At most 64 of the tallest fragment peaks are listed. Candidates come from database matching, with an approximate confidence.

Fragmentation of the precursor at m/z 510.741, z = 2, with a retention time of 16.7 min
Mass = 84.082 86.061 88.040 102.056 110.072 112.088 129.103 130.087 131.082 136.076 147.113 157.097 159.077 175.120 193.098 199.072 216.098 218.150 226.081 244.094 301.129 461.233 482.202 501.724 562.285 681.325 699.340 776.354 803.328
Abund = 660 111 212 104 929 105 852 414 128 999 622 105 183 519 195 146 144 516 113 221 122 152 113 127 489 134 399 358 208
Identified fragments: 147.113: y1 +K | 218.150: y2 +A | 461.233: y4 +NE | 562.285: y5 +T | 699.340: y6 +H | 159.077: b2 +GT | 803.328: b7 | 129.103: y1-H2O | 130.087: y1-NH3 | 681.325: y6-H2O | 131.082: a2 | 216.098: int. TN | 226.081: int. NE-H2O | 244.094: int. NE | 301.129: int. YH | 482.202: int. HTNE | 84.082: Imm-K-NH3 | 102.056: Imm-E | 110.072: Imm-H | 136.076: Imm-Y
Putative IDs: {"GTYHTNEAK": "99%"}
Chemical formula: C43H65N13O16
Explained intensity: 80%

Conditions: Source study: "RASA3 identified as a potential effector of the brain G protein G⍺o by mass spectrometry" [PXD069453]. Organism of origin: Mus musculus. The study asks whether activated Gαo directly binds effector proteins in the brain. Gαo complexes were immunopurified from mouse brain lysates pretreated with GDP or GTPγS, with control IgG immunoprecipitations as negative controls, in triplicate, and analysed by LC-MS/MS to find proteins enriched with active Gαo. Sample conditions: material: whole brain lysate immunoprecipitate; treatment: anti-Gαo IP, GTPγS; dose: 100 µM nucleotide; extract: gel plug in-gel tryptic digest. enzyme=trypsin. Spectra were acquired on Q Exactive Plus.